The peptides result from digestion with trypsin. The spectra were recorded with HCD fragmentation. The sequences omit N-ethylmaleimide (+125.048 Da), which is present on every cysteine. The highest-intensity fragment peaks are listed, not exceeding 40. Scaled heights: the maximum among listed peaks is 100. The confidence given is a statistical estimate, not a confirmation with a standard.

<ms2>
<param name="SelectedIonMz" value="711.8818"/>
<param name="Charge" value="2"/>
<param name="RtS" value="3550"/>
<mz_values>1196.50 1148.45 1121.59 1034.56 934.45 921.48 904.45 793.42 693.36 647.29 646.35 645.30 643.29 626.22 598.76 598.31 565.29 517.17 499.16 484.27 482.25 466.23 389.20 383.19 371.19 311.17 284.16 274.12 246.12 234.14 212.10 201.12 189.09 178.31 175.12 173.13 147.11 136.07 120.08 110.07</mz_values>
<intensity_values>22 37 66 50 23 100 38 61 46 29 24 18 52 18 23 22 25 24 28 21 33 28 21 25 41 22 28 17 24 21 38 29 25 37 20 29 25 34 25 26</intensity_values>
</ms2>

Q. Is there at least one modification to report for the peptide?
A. None to report.

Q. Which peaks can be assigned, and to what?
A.
- 120.08: Imm-F
- 147.11: y_1
- 173.13: internal-LS-CO
- 189.09: b_2
- 201.12: internal-LS
- 234.14: y_2
- 284.16: b_3-H2O
- 371.19: b_4-H2O
- 389.20: b_4
- 646.35: y_6
- 793.42: y_7
- 904.45: y_8-NH3
- 921.48: y_8
- 1034.56: y_9
- 1121.59: y_10

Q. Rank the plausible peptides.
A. STLSIQFQNGLSK
P(correct): 99%
Lower-ranked matches: nothing close

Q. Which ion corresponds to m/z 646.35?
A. m/z 646.35 represents y_6, namely the last 6 residues (QNGLSK), charge 1+.